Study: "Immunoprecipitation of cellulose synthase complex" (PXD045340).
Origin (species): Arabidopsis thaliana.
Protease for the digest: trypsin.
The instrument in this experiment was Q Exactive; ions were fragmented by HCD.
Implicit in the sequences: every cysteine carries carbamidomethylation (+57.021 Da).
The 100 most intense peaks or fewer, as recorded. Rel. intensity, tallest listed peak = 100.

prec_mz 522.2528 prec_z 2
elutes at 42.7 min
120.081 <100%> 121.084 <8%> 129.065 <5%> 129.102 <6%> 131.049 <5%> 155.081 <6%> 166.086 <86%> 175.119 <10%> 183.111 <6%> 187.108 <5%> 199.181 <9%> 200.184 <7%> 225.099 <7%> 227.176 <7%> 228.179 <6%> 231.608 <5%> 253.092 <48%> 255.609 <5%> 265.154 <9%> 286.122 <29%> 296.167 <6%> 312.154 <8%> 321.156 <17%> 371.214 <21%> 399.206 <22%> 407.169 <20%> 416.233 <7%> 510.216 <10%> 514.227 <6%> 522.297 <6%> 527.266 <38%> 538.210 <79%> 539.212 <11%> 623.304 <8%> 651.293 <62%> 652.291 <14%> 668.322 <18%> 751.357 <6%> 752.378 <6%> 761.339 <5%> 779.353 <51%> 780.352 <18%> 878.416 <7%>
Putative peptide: DHPGMIQVF
Estimated probability: 0.99
Lower-ranked matches: n/a
Modifications: none
Theoretical neutral mass: 1042.4906 Da
Mass error: +0.4 ppm
Intensity explained: 78%
Residues whose order the peaks leave open: D1-H2, P3-G4
Peak annotations: imm(F) (120.081), imm(F) M+1 (121.084), int PG (155.081), y(1) (166.086), a(2) (225.099), b(2) (253.092), y(2) (265.154), int PGM (286.122), int PGMI (399.206), b(4) (407.169), a(5) (510.216), int PGMIQ (527.266), b(5) (538.210), b(5) M+1 (539.212), b(6) (651.293), b(6) M+1 (652.291), a(7) (751.357), b(7)-H2O (761.339), b(7) (779.353), b(7) M+1 (780.352), b(8) (878.416)